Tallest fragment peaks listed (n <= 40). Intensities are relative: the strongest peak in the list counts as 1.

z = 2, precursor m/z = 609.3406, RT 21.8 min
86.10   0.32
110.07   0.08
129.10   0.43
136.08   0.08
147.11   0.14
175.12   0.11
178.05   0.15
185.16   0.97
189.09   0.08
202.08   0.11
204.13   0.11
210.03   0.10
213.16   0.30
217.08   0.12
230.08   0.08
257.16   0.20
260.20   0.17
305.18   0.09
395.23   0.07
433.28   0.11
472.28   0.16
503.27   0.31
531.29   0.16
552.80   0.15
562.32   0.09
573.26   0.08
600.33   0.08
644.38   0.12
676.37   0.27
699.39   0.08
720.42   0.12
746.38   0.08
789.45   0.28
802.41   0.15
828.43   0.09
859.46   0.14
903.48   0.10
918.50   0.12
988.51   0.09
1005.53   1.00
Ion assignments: y1 +K = 147.11 | y2 +G = 204.13 | y3 +T = 305.18 | y4 +K = 433.28 | y5 +E = 562.32 | y6 +N = 676.37 | y7 +L = 789.45 | y7++ = 395.23 | y8 +E = 918.50 | y9 +S = 1005.53 | y9++ = 503.27 | y10++ +V = 552.80 | b2 +LV = 213.16 | y1-H2O = 129.10 | y9-NH3 = 988.51 | a2 = 185.16 | internal-SE-CO = 189.09 | internal-SE = 217.08 | immonium L/I = 86.10
Peptide call: LVSELNEKTGK
Chance of being right: 0.99
PTMs: none
Elemental formula: C52H92N14O19
Theoretical neutral mass: 1216.6663 Da
Error: +0.3 ppm
Matched intensity: 67%
Protein match: Kinectin (Ktn1, Q61595)
Protein's organism: Mus musculus
Observed mass: 1216.667 Da
Residues the ladder does not order: none

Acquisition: Taxonomy: Mus musculus. Conditions of this sample: material: keratinocytes; genotype: Cre-inducible TurboID-MAP3K1 transgenic. Digestion: trypsin. MS/MS on Orbitrap Eclipse, fragmentation by HCD.